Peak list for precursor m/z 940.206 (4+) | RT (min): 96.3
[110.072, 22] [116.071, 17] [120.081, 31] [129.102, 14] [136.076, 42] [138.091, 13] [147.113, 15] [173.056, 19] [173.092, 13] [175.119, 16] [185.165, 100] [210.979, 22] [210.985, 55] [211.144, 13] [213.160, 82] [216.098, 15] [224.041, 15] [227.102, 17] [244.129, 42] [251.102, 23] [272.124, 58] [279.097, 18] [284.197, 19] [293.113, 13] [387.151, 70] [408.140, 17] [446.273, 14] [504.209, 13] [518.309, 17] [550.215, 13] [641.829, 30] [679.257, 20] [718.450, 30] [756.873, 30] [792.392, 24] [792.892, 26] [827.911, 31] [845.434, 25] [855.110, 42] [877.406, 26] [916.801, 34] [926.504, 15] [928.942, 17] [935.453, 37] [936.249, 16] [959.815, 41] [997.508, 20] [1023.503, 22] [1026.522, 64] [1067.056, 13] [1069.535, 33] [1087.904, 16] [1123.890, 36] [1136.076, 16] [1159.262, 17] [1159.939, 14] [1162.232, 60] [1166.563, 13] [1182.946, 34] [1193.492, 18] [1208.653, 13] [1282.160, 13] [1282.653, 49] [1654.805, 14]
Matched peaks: b4 387.15, b3 272.12, y12 1282.65, imm(Y) 136.08, a3 244.13, y16(2+) 827.91, imm(F) 120.08, y12(2+) 641.83, y14(2+) 756.87, y15(2+)+i 792.89, y15(2+) 792.39, imm(H) 110.07, b6 679.26, b2 173.06, int(PAHLV) 518.31, int(DYE) 408.14, y1 175.12, y8 926.50, y16 1654.81, y4 446.27, b5 550.22
First choice: DGVDYESLDGQPAHLVFM[+15.9949]IAATEGANNTHLEALSR [80%]; DGVDYESLDGQPAH[+15.9949]LVFMIAATEGANNTHLEALSR [5%]
Too few site-determining ions to place the modification firmly.
Neutral mass: 3756.795 Da

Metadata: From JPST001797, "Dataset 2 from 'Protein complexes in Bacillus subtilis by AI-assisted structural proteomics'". The sample originates from Bacillus subtilis subsp. subtilis str. 168. The protein sample was treated with trypsin for digestion. MS used: Q Exactive HF.